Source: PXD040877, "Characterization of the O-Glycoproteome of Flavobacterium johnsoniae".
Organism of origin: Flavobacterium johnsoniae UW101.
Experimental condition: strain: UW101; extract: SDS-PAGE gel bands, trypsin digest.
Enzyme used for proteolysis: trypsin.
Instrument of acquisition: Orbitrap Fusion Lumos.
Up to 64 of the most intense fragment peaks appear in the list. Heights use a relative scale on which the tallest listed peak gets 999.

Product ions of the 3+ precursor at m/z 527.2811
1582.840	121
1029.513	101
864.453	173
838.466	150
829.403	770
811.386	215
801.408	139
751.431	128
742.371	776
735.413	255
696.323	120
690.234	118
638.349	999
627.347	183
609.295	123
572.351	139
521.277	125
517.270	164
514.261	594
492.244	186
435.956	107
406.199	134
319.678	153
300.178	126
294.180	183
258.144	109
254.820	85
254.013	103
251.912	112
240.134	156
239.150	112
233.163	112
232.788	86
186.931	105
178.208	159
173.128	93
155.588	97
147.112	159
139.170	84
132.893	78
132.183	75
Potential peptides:
  VREEIDSLSEKFK (99%)
Modified residues: none; Calculated monoisotopic mass: 1578.8253 Da; Protein: Phage shock protein C, PspC (Fjoh_0196, A5FNI3); Location: 187-199
Assigned peaks: 147.11 (y1), 239.15 (b2-NH3), 240.13 (int. EK-H2O), 258.14 (int. EK), 294.18 (y2), 319.68 (y5 2+), 406.20 (b7-H2O 2+), 492.24 (int. SEKF), 514.26 (b4), 521.28 (prec-H2O 3+), 627.35 (b5), 638.35 (y5), 742.37 (b6), 751.43 (y6), 801.41 (a7), 811.39 (b7-H2O), 829.40 (b7), 838.47 (y7), 1029.51 (b9)